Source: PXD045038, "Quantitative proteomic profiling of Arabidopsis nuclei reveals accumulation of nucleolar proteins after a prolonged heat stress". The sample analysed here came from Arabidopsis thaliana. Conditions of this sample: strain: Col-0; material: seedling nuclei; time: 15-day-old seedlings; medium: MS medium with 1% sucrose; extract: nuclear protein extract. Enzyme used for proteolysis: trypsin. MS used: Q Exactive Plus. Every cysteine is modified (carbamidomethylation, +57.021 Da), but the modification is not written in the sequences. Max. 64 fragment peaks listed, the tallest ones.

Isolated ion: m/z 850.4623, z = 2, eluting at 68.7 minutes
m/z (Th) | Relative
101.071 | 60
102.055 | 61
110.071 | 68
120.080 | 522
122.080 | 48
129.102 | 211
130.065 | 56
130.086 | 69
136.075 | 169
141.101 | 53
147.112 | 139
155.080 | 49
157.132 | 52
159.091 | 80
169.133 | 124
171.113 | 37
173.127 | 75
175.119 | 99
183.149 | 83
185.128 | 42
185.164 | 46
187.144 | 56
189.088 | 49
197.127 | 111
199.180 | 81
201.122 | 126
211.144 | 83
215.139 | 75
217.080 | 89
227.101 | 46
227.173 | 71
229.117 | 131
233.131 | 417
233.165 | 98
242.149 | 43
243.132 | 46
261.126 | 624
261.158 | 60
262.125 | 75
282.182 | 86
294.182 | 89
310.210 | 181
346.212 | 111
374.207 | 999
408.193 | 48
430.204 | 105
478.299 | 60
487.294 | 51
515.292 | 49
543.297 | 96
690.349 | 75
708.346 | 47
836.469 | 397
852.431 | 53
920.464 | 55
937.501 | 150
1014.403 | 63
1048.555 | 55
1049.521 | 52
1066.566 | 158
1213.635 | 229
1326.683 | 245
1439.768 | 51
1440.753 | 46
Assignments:
147.11,y1+
294.18,y2+
478.30,y4+
836.47,y8+
937.50,y9+
1066.57,y10+
1213.64,y11+
1326.68,y12+
1439.77,y13+
261.13,b2+
374.21,b3+
487.29,b4+
129.10,y1-H2O+
130.09,y1-NH3+
1048.56,y10-H2O+
1049.52,y10-NH3+
197.13,b2-CH4SO+
310.21,b3-CH4SO+
233.13,a2+
346.21,a3+
155.08,int PG
157.13,int AI-CO
185.13,int AI
199.18,int LI-CO
227.17,int LI
233.17,int LF-CO
261.16,int LF
430.20,int PGGFA
102.06,immonium E
120.08,immonium F
What it could be:
* M[Oxidation]LILFETPGGFAIFK (0.99)
Modified residues: oxidation on M1; Monoisotopic mass: 1698.9055 Da; Explained intensity: 69%; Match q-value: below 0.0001; Precursor neutral mass: 1698.910 Da; Order not shown by the fragments: M1-L2, P8-F11, A12-I13